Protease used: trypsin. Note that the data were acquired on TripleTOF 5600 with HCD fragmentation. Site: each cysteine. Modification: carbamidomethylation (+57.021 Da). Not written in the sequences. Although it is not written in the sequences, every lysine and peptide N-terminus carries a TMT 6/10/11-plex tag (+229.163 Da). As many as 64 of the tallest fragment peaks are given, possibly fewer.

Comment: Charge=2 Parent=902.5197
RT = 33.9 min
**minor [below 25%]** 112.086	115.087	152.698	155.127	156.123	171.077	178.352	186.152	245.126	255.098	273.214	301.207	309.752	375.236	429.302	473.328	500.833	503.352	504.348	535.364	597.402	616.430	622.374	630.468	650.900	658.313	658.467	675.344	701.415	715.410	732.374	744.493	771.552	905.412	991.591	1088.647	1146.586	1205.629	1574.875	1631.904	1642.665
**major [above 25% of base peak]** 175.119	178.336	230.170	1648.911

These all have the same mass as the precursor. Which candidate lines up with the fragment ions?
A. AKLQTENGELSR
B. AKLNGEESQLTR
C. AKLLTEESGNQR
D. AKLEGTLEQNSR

AKLQTENGELSR, listed as A. The matched b and y ions number 9 for A, 5 for B, 5 for C and 6 for D.

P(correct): 99%
Ion assignments:
- y1, 175.119
- y3, 375.236
- y6, 675.344
- y10, 1146.586
- b1, 301.207
- b2, 658.467
- b3, 771.552
- b7 2+, 622.374
- b9 2+, 715.410
- y2-NH3, 245.126
- y6-NH3, 658.313
- a1, 273.214
- a2, 630.468
- immonium R-NH3, 112.086
- intact tag, 230.170